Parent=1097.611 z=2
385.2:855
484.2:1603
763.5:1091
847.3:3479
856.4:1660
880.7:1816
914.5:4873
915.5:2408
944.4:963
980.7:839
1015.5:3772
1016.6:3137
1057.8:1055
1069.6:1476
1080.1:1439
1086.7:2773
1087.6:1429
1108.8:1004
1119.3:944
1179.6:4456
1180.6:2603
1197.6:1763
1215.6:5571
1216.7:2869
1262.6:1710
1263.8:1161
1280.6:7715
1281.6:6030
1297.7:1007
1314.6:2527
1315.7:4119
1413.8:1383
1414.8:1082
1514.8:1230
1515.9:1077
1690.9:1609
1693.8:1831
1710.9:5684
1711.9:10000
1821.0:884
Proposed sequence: DGVLVPVTVVEATPNVVMQVK, very high
Molecular formula: C98H168N24O30S | Calculated monoisotopic mass: 2193.2079 Da | Matched intensity: 69% | Bonds covered: 10 of 20 | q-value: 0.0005
Fragment annotation:
* 385.2 = b4
* 484.2 = b5
* 856.4 = y16++
* 914.5 = y8
* 915.5 = y8 isotope
* 1015.5 = y9
* 1069.6 = y10-NH3
* 1086.7 = y10
* 1087.6 = y10 isotope
* 1179.6 = b12
* 1180.6 = b12 isotope
* 1197.6 = y11-H2O
* 1215.6 = y11
* 1216.7 = y11 isotope
* 1262.6 = b13-H2O
* 1263.8 = b13-H2O isotope
* 1280.6 = b13
* 1281.6 = b13 isotope
* 1297.7 = y12-NH3
* 1314.6 = y12
* 1413.8 = y13
* 1414.8 = y13 isotope
* 1514.8 = y14
* 1515.9 = y14 isotope
* 1693.8 = y16-NH3
* 1710.9 = y16
* 1821.0 = b18

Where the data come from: Peptides were produced with trypsin as the protease. Fragmentation: CID; instrument: LTQ Orbitrap Velos. MS2 resolution: low (0.5 m/z tolerance).